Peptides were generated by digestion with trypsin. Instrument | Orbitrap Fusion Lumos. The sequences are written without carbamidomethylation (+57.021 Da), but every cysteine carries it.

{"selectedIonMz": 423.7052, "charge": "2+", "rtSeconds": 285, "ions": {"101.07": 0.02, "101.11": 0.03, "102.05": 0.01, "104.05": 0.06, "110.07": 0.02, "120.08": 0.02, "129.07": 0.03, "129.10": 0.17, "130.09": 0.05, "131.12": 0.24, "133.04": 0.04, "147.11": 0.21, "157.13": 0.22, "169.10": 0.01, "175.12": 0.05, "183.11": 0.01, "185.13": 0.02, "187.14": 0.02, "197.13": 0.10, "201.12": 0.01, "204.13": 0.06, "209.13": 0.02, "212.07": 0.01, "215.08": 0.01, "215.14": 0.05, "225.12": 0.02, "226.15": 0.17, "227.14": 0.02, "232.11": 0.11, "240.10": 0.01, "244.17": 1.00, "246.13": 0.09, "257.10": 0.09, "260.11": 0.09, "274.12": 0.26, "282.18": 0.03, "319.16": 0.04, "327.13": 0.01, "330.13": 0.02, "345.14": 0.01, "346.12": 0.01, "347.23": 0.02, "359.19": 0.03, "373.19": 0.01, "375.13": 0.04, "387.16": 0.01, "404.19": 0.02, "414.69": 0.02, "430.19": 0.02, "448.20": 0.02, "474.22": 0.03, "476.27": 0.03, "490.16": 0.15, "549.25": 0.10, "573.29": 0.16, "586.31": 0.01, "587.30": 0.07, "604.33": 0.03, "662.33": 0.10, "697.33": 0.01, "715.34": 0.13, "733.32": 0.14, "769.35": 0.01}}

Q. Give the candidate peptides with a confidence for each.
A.
1) LCVDDPK (prob. 99%)

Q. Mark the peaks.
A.
m/z 147.11: y1+
m/z 244.17: y2+
m/z 359.19: y3+
m/z 474.22: y4+
m/z 573.29: y5+
m/z 733.32: y6+
m/z 274.12: b2+
m/z 373.19: b3+
m/z 129.10: y1-H2O+
m/z 130.09: y1-NH3+
m/z 226.15: y2-H2O+
m/z 227.14: y2-NH3+
m/z 246.13: a2+
m/z 232.11: CV-CO internal
m/z 260.11: CV internal
m/z 330.13: VDD internal
m/z 375.13: CVD internal
m/z 490.16: CVDD internal
m/z 101.11: imm K
m/z 133.04: imm C(cam)

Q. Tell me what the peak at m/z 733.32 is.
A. m/z 733.32 is due to y6+, that is, the last 6 residues (CVDDPK), charge 1+.

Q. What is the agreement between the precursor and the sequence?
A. We calculate m/z 423.7049, so the error is +0.6 ppm.